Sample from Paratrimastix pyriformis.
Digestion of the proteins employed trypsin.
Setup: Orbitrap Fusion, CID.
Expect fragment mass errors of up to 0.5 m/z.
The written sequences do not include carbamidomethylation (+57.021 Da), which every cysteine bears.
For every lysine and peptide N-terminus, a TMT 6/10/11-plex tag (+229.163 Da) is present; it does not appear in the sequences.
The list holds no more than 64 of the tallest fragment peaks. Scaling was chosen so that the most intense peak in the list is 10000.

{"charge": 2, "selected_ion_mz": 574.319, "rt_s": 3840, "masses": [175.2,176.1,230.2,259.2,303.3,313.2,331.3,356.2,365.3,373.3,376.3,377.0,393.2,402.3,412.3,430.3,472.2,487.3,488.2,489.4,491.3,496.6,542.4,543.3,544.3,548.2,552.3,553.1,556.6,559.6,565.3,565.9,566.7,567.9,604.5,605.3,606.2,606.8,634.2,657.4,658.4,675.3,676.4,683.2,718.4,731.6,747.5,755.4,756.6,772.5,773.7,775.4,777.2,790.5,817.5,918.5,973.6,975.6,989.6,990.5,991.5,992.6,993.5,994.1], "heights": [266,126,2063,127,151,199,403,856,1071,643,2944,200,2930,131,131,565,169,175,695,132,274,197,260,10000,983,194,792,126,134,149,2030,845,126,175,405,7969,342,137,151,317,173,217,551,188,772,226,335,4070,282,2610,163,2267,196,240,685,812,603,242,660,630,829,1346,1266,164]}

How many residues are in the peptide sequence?
8 residues.

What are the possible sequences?
YPDAVPTR
Probability correct: 99%

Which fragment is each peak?
175.2 -> y1 +R, 373.3 -> y3 +PT, 543.3 -> y5 +AV, 755.4 -> y7 +PD, 393.2 -> b1 +Y, 605.3 -> b3 +PD, 676.4 -> b4 +A, 775.4 -> b5 +V, 973.6 -> b7 +PT, 356.2 -> y3-NH3, 365.3 -> a1, 747.5 -> a5, 565.3 -> prec-H2O++, 544.3 -> y5 13C, 606.2 -> b3 13C, 756.6 -> y7 13C

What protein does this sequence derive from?
Aminopeptidase M1-D (PAPYR_6207, A0ABQ8UFP6), residues 1005 to 1012.

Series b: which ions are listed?
b1, b3, b4, b5 and b7.

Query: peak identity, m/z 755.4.
Peak m/z 755.4 -> y7: the last 7 residues (PDAVPTR), charge 1+.

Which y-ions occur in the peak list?
y1, y3, y5 and y7.